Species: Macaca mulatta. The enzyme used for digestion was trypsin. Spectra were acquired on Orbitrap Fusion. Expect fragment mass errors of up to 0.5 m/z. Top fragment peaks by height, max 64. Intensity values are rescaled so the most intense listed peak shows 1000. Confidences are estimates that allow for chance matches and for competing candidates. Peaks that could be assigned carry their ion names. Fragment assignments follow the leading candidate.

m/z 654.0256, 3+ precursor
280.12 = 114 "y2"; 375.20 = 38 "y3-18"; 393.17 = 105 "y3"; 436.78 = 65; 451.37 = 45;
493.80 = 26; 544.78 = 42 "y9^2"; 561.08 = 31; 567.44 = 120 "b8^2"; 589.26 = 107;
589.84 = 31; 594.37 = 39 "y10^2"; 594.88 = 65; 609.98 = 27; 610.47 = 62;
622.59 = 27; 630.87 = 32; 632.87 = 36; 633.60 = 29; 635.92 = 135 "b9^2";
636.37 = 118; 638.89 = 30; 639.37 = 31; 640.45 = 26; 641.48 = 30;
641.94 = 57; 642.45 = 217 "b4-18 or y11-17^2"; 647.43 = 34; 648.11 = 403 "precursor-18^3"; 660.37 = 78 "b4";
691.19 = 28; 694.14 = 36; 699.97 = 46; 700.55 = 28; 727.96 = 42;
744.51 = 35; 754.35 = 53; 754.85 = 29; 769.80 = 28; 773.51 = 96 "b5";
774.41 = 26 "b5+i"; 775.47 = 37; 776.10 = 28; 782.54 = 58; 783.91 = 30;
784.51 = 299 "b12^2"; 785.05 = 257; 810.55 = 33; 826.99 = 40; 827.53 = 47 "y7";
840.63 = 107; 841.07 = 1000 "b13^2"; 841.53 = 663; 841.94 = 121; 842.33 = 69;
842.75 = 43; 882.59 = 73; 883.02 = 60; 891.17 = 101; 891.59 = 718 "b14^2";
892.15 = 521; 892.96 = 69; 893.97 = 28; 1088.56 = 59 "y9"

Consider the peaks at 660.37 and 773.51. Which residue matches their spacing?
Between the peaks lies a gap of 113.14, matching leucine or isoleucine (L/I), for which the residue mass is 113.08.

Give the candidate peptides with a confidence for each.
[TMTpro]-QGGLLVNFHPSILTC[Carbamidomethyl]
Certainty: 99%
Lower-ranked matches: n/a

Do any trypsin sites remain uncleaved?
None present.

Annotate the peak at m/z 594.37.
m/z 594.37 represents y10^2, namely the last 10 residues (VNFHPSILTC), charge 2+.

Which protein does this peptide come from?
Cullin associated and neddylation dissociated 1 (CAND1, H9EMN0), residues 165 to 179.

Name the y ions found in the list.
y2, y3, y7, y9 and y10.